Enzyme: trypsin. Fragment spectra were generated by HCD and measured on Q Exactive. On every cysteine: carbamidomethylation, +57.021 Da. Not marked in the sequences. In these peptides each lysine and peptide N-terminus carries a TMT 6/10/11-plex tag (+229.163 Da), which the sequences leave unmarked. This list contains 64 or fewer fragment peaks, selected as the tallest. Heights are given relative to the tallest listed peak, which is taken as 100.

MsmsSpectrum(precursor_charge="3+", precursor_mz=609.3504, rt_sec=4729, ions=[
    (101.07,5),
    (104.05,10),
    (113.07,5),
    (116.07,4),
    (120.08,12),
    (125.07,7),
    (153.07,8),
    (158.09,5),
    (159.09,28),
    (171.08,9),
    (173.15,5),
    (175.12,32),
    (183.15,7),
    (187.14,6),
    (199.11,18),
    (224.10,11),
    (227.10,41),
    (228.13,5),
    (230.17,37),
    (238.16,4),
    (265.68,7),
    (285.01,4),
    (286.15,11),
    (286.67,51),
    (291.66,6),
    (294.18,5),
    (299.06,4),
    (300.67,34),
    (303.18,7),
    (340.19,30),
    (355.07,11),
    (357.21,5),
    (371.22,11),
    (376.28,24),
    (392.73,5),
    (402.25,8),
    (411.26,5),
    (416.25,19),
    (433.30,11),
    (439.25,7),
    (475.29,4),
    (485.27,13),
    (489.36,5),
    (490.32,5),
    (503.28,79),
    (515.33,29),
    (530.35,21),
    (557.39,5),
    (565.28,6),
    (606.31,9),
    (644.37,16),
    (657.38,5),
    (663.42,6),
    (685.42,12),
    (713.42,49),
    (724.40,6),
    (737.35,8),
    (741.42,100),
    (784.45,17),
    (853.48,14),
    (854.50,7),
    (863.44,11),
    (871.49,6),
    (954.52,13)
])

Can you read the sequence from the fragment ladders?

Neutral precursor mass: 1825.029 Da, from m/z 609.3504 at charge 3+.

The y series is read from the C-terminus and starts from water plus a proton (19.018):
y1 175.12: +156.10 = R
y2 303.18: +128.06 = Q
y3 402.25: +99.07 = V
y4 515.33: +113.08 = L/I
y5 644.37: +129.04 = E
y6 741.42: +97.05 = P
From the end of the y ladder to the whole peptide (MH+): 1084.62 = a gap of unknown composition

b series read N-terminus first; origin at a proton (1.007):
b1 416.25: +415.24 = W with the terminal +229.16
b2 503.28: +87.03 = S
b4 713.42: +210.14 = possibly L/I + P (order not shown)
b5 784.45: +71.03 = A
b6 871.49: +87.04 = S

From b 871.49, y 741.42 and the neutral mass: 214.13 = possibly L/I + T (order not shown)

Putting the steps together: WS<gap 210.14>AS<gap 214.13>PELVQR. This is not a full sequence. I and L are not distinguished.

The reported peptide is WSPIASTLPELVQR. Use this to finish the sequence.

210.14 Da is PI, whose residues add up to 210.137.
214.13 Da is TL, whose residues add up to 214.132.
Calculated mass 1825.030 Da; observed 1825.029 Da.

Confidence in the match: 99%
Labelled peaks: immonium Q = 101.07, y1-17 = 158.09, immonium W = 159.09, y1 = 175.12, internal PE-28 = 199.11, internal PE = 227.10, internal VQ = 228.13, intact tag = 230.17, y2-17 = 286.15, y2 = 303.18, internal LPE = 340.19, y6^2+ = 371.22, y3 = 402.25, b1 = 416.25, internal PELV = 439.25, a2 = 475.29, b2-18 = 485.27, b2 = 503.28, y4 = 515.33, y5 = 644.37, a4 = 685.42, b4 = 713.42, y6-17 = 724.40, y6 = 741.42, b5 = 784.45, b6-18 = 853.48, b6 = 871.49, b7-18 = 954.52